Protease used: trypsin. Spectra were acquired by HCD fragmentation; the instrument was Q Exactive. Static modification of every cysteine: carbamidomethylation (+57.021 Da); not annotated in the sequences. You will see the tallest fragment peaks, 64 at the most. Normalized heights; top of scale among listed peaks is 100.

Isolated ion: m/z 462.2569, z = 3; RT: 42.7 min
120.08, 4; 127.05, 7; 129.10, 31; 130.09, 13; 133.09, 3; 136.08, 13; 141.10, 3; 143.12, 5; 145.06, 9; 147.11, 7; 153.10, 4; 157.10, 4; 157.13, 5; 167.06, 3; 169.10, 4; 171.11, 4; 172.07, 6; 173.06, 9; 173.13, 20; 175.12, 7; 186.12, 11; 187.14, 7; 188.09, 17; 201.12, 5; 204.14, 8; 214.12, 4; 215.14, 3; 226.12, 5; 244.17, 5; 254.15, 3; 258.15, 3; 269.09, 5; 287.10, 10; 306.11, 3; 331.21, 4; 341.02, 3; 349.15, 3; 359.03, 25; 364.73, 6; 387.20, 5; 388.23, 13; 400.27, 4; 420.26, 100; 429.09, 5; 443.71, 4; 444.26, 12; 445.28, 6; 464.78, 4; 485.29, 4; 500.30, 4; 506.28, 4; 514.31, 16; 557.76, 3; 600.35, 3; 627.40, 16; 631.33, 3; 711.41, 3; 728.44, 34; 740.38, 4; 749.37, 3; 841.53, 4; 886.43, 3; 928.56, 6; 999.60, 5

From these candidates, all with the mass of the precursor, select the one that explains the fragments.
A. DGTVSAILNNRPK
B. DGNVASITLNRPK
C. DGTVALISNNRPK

B, which is DGNVASITLNRPK. Matched b and y ions: 5 for A, 14 for B and 5 for C.

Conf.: 99%
Fragment annotation:
ion	m/z
y(1)+	147.11
y(2)+	244.17
y(3)+	400.27
y(4)+	514.31
y(5)+	627.40
y(6)+	728.44
y(6)++	364.73
y(7)+	841.53
y(8)+	928.56
y(8)++	464.78
y(9)+	999.60
y(9)++	500.30
b(2)+	173.06
b(3)+	287.10
y(1)-H2O+	129.10
y(1)-NH3+	130.09
y(6)-NH3+	711.41
b(3)-H2O+	269.09
a(2)+	145.06
internal VAS	258.15